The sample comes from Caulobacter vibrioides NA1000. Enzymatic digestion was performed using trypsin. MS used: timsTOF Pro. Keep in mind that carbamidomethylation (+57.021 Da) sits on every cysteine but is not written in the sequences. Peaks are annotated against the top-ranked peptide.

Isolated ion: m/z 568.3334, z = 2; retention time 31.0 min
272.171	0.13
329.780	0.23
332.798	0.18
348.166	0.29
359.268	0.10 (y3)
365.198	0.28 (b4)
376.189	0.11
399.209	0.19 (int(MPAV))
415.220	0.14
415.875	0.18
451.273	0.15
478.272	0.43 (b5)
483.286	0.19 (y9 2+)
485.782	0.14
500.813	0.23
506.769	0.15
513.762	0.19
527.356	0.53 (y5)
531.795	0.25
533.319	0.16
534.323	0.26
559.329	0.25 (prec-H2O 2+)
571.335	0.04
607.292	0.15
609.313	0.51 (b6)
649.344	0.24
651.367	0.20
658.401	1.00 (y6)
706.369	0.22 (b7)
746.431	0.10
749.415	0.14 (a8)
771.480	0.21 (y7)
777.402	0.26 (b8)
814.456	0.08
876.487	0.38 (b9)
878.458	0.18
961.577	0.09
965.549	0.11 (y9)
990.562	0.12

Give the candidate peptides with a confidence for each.
GIGHLMPAVIK
ID confidence: 99%

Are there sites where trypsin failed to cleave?
None.

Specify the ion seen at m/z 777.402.
The peak at m/z 777.402 is the ion b8, which here means the first 8 residues (GIGHLMPA), charge 1+.

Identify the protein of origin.
GTPase Der (der, A0A0H3CA55), residues 338 to 348.